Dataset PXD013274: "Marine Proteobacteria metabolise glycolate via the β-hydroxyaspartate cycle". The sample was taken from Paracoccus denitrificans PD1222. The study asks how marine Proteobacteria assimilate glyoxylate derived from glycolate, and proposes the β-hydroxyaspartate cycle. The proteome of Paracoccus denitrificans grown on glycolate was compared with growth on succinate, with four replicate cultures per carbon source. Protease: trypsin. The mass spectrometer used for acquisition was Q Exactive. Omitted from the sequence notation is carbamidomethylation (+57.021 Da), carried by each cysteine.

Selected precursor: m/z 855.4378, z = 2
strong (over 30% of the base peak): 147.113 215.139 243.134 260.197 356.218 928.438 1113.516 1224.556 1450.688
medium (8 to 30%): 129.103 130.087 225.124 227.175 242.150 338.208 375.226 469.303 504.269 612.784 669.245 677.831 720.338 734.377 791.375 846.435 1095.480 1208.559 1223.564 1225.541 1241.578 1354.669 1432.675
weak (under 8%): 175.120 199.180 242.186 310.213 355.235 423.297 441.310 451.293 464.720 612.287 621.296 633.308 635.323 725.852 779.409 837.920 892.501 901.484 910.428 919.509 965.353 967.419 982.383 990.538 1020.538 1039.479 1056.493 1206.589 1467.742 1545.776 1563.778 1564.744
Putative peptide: ELLLQGQHASEEDLK - near certain
Modifications: none; Molecular formula: C73H120N20O27; Theoretical neutral mass: 1708.8632 Da; Mass error: -1.2 ppm; Matched intensity: 92%; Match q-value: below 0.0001; Organism: Paracoccus denitrificans; Observed mass: 1708.861 Da; Residues the ladder does not order: E1-L2
Marked peaks: b2 (243.134); y2 (260.197); y10 (1113.516); b3 (356.218); a2 (215.139); y11-17 (1224.556); y1 (147.113); y8 (928.438); b13 (1450.688); precursor-18(2+) (846.435); y12(2+) (677.831); y12 (1354.669); y1-18 (129.103); b3-18 (338.208); y11 (1241.578); y13(2+) (734.377); y7 (791.375); y1-17 (130.087); y6 (720.338); y11-17(2+) (612.784); b13-18 (1432.675); y4 (504.269); b2-18 (225.124); int(LL) (227.175); y3 (375.226); int(LQ) (242.150); b4 (469.303); y11-18 (1223.564); b8 (919.509); int(LL-28) (199.180); b4-18 (451.293); y11-18(2+) (612.287); y5 (633.308); a4 (441.310); y9 (1056.493); b14 (1563.778); b13(2+) (725.852); b9 (990.538); y2-18 (242.186); y9-17 (1039.479); b11 (1206.589); y8-18 (910.428); int(LLQ) (355.235); b14-18 (1545.776); y11(2+) (621.296); y8(2+) (464.720); y13 (1467.742); b8-18 (901.484)